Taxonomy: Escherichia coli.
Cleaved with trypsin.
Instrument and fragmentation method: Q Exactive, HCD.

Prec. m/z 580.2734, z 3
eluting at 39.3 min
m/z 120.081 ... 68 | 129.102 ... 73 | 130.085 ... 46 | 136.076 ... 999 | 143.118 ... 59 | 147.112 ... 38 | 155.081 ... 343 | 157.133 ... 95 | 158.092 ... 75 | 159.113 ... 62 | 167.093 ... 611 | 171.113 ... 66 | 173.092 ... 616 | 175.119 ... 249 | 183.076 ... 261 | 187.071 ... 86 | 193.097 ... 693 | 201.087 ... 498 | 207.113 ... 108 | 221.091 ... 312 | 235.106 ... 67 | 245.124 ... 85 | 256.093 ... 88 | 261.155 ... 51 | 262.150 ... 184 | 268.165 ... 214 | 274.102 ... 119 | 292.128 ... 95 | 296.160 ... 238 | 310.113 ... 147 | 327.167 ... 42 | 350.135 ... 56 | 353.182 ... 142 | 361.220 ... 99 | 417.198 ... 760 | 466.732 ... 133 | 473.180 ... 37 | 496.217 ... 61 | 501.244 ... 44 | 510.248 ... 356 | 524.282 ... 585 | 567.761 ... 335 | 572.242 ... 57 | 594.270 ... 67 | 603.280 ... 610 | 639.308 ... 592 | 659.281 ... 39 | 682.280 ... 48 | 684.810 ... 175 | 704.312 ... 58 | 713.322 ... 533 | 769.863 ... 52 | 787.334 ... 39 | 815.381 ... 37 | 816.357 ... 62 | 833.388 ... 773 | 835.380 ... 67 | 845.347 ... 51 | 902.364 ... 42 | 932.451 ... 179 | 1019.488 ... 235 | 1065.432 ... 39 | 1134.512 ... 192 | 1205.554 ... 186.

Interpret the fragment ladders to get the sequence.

With m/z 580.2734 and charge 3+, the precursor has a neutral mass of 1737.798 Da.

y ladder (C-terminus first), start = water + proton (19.018):
y1 175.119: +156.101 = R
y2 262.150: +87.031 = S
y3 361.220: +99.070 = V
y4 524.282: +163.062 = Y
y5 639.308: +115.026 = D
y6 833.388: +194.080 = H(+57.02)
y7 932.451: +99.063 = V
y8 1019.488: +87.037 = S
y9 1134.512: +115.024 = D
y10 1205.554: +71.042 = A
What is left from the last y ion to MH+: 533.25 = unidentified residues

Result: [533.25]ADSVH[+57.0215]DYVSR, incomplete where a mass is shown.

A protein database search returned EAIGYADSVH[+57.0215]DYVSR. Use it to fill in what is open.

EAIGY weighs 533.249, for the gap of 533.25.
Total: 1737.796 Da calculated, 1737.798 Da from the precursor.

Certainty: 0.90
Peak assignments: 136.076 is imm(Y); 143.118 is int(IG-CO); 158.092 is y1-NH3; 171.113 is int(IG); 173.092 is a2; 175.119 is y1; 183.076 is b2-H2O; 187.071 is int(AD); 193.097 is int(GY-CO); 201.087 is b2; 207.113 is int(YA-CO); 221.091 is int(GY); 235.106 is int(YA); 245.124 is y2-NH3; 256.093 is int(ADS-H2O); 262.150 is y2; 274.102 is int(ADS); 292.128 is int(GYA); 296.160 is b3-H2O; 310.113 is int(H[+57.0215]D); 350.135 is int(YAD); 353.182 is b4-H2O; 361.220 is y3; 417.198 is y6 2+; 466.732 is y7 2+; 473.180 is int(H[+57.0215]DY); 496.217 is int(DSVH[+57.0215]); 501.244 is y8-H2O 2+; 510.248 is y8 2+; 524.282 is y4; 567.761 is y9 2+; 572.242 is int(VH[+57.0215]DY); 594.270 is y10-H2O 2+; 603.280 is y10 2+; 639.308 is y5; 684.810 is y11 2+; 704.312 is y12-H2O 2+; 713.322 is y12 2+; 769.863 is y13 2+; 815.381 is y6-H2O; 816.357 is y6-NH3; 833.388 is y6; 932.451 is y7; 1019.488 is y8; 1134.512 is y9; 1205.554 is y10